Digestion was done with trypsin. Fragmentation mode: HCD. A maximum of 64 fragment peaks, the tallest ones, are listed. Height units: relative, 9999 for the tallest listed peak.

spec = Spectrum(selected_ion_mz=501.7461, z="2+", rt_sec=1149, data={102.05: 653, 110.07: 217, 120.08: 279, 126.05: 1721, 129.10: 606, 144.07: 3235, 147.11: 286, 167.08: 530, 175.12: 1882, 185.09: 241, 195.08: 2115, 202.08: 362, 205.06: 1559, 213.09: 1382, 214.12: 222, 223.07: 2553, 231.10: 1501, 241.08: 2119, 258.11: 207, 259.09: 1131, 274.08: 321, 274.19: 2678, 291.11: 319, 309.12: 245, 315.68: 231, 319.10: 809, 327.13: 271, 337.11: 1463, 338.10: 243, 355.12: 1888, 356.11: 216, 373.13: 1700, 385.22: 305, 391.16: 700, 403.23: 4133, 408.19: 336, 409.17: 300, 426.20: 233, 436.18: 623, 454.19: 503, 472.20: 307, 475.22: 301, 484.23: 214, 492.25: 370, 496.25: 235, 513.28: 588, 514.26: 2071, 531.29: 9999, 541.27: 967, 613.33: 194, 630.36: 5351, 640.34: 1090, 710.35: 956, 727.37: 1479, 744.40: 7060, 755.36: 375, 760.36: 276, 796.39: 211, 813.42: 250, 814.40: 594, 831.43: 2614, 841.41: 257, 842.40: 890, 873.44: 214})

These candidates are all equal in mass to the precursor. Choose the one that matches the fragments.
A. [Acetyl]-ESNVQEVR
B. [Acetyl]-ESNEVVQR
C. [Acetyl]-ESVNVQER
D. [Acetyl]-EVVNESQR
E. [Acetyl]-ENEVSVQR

[Acetyl]-ESNVQEVR, candidate A. The number of matched b and y ions is 11 for A, 7 for B, 6 for C, 2 for D and 2 for E.

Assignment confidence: 0.99
Ion assignments:
102.05: immonium E
144.07: a1
175.12: y1
202.08: internal SN
214.12: internal NV
231.10: a2
241.08: b2-H2O
258.11: internal QE
259.09: b2
274.19: y2
315.68: y5 2+
355.12: b3-H2O
356.11: b3-NH3
373.13: b3
385.22: y3-H2O
403.23: y3
454.19: b4-H2O
472.20: b4
513.28: y4-H2O
514.26: y4-NH3
531.29: y4
613.33: y5-NH3
630.36: y5
727.37: y6-NH3
744.40: y6
813.42: y7-H2O
814.40: y7-NH3
831.43: y7